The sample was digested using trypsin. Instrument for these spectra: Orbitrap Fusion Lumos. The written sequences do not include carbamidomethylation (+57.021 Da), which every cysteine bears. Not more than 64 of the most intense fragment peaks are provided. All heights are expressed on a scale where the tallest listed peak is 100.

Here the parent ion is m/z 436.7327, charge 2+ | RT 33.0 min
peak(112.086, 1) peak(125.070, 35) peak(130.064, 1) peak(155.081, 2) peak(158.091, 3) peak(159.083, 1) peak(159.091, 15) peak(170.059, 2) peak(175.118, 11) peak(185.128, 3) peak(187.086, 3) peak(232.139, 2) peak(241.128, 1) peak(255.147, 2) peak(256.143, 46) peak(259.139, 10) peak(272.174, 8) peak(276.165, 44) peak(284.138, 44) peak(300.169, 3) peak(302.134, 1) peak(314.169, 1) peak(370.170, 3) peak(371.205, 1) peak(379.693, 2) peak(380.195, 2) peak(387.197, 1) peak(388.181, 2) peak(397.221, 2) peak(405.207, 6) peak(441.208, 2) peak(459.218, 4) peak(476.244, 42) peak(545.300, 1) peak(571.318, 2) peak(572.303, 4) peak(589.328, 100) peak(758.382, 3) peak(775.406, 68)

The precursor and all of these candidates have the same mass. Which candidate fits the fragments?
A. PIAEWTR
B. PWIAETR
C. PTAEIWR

B fits best.

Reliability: secure
Fragment assignments: 175.118 [y1], 276.165 [y2], 405.207 [y3], 476.244 [y4], 589.328 [y5], 775.406 [y6], 284.138 [b2], 397.221 [b3], 158.091 [y1-NH3], 259.139 [y2-NH3], 387.197 [y3-H2O], 388.181 [y3-NH3], 459.218 [y4-NH3], 571.318 [y5-H2O], 572.303 [y5-NH3], 758.382 [y6-NH3], 379.693 [y6-NH3 2+], 256.143 [a2], 185.128 [int. IA], 272.174 [int. WI-CO], 300.169 [int. WI], 302.134 [int. AET], 314.169 [int. IAE], 371.205 [int. WIA], 112.086 [imm(R-NH3)], 159.091 [imm(W)]